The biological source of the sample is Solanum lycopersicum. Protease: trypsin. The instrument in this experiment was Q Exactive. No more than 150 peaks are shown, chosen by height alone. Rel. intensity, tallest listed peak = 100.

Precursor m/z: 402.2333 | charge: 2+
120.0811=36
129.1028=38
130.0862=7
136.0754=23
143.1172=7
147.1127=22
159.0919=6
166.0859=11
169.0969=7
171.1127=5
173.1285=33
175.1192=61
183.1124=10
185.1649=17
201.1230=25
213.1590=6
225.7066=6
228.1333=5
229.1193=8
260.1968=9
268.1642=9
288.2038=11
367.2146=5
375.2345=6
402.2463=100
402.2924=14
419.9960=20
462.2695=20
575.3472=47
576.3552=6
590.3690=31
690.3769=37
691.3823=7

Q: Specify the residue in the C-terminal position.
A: R = arginine.

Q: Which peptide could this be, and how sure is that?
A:
* IDISSLR 95%

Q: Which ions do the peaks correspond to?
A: {"175.1192": "y(1)", "201.1230": "a(2)", "229.1193": "b(2)", "288.2038": "y(2)", "375.2345": "y(3)", "462.2695": "y(4)", "575.3472": "y(5)", "576.3552": "y(5)+i", "690.3769": "y(6)", "691.3823": "y(6)+i"}

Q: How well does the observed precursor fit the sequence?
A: The calculated m/z equals 402.2347; accordingly, the error equals -3.5 ppm.

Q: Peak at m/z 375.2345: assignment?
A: That peak, m/z 375.2345, is y(3): the last 3 residues (SLR), charge 1+.